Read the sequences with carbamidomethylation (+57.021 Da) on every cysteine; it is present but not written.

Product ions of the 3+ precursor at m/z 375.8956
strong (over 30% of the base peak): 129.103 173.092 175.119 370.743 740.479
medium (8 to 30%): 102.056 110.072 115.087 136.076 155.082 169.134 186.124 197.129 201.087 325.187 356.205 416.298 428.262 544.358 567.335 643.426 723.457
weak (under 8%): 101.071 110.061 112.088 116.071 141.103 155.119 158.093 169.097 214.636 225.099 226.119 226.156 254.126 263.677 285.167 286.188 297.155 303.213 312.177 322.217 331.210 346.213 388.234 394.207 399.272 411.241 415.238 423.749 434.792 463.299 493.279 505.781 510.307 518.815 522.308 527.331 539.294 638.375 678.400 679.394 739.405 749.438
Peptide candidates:
- AEGKPVQLKR, confident
Calculated mass: 1124.6666 Da; Backbone bonds with an ion: 8 of 9; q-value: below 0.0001; Observed mass: 1124.665 Da; Order not fixed by the main ion series: A1-E2
Marked peaks: {"740.479": "y6", "173.092": "a2", "175.119": "y1", "370.743": "y6²⁺", "544.358": "y4", "186.124": "int(GK)", "169.134": "int(PV-CO)", "102.056": "immonium E", "643.426": "y5", "416.298": "y3", "201.087": "b2", "197.129": "int(PV)", "723.457": "y6-NH3", "325.187": "int(PVQ)", "303.213": "y2", "527.331": "y4-NH3", "158.093": "y1-NH3", "101.071": "immonium Q", "518.815": "y9-H2O²⁺", "463.299": "y8²⁺", "434.792": "y7²⁺", "322.217": "y5²⁺", "399.272": "y3-NH3", "226.156": "int(KP)", "112.088": "immonium R-NH3", "286.188": "y2-NH3"}

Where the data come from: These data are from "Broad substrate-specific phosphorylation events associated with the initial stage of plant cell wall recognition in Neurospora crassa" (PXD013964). Sample: Neurospora crassa. Conditions of this sample: strain: FGSC 2489; genotype: wild type; medium: Vogel's salts, pre-grown on 2% sucrose; treatment: D-galacturonic acid + L-rhamnose; dose: 1 mM each; time: 2 minute. enzyme=trypsin. Recorded on Q Exactive.